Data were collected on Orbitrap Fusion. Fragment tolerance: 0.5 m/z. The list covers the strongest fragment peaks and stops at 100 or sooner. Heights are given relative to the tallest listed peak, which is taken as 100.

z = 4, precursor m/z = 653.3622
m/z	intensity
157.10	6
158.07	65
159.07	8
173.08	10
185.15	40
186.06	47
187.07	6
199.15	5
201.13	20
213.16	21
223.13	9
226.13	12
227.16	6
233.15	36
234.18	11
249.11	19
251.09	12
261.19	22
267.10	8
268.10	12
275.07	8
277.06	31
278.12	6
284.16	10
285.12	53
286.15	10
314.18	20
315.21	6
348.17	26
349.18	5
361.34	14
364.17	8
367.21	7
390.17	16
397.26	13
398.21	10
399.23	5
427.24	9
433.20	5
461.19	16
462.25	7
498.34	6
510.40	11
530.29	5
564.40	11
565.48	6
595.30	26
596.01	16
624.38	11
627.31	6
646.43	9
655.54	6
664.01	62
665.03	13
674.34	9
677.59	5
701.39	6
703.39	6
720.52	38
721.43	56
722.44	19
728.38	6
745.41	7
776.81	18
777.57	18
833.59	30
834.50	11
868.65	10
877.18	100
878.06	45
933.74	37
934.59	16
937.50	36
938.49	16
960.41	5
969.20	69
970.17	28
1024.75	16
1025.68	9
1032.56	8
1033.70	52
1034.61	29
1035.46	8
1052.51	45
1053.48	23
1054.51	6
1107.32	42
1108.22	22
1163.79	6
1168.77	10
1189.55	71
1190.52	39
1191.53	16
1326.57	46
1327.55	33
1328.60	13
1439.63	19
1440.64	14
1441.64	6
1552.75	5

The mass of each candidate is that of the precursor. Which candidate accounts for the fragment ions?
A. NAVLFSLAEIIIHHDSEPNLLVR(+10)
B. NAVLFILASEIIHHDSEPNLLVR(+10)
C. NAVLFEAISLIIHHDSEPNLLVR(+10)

Option C. b and y ions matched in the spectrum: 28 for A, 25 for B and 32 for C.

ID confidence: 0.99
Identified fragments: 185.15 is y1, 284.16 is y2, 397.26 is y3, 199.15 is y3++, 510.40 is y4, 624.38 is y5, 721.43 is y6, 361.34 is y6++, 937.50 is y8, 1052.51 is y9, 1189.55 is y10, 595.30 is y10++, 1326.57 is y11, 664.01 is y11++, 1439.63 is y12, 720.52 is y12++, 1552.75 is y13, 833.59 is y14++, 877.18 is y15++, 933.74 is y16++, 969.20 is y17++, 1033.70 is y18++, 1107.32 is y19++, 1163.79 is y20++, 186.06 is b2, 285.12 is b3, 674.34 is b6, 745.41 is b7, 703.39 is y6-H2O, 1024.75 is y18-H2O++, 268.10 is b3-NH3, 728.38 is b7-NH3, 158.07 is a2, 267.10 is b3-H2O or y2-NH3, 722.44 is y6 isotope, 938.49 is y8 isotope, 1053.48 is y9 isotope, 1190.52 is y10 isotope, 1327.55 is y11 isotope, 1440.64 is y12 isotope